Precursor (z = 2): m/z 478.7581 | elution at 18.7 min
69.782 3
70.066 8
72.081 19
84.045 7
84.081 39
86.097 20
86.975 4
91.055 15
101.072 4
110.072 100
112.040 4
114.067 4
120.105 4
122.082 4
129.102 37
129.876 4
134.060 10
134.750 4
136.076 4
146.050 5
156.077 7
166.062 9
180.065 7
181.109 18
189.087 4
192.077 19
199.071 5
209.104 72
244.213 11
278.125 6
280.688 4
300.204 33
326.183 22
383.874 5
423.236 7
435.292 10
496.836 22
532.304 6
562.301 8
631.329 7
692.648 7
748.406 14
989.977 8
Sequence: AHSVVHHGI (prob. 85%)
Modifications: none; Calculated mass: 955.4988 Da; Error: +3.0 ppm; Intensity explained: 48%; Cleavages seen: 3 of 8; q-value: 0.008; Protein's organism: Homo sapiens; Observed mass: 955.502 Da
Peak assignments: y3 = 326.183, y5 = 562.301, y7 = 748.406, b2 = 209.104, b6 = 631.329, b3-H2O = 278.125, a2 = 181.109, internal-HSVV = 423.236, V immonium = 72.081, L/I immonium = 86.097, H immonium = 110.072

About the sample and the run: The sample comes from Homo sapiens. The sample: extract: MHC class I immunoprecipitated peptides. No protease was used to prepare these peptides. The instrument used was orbitrap.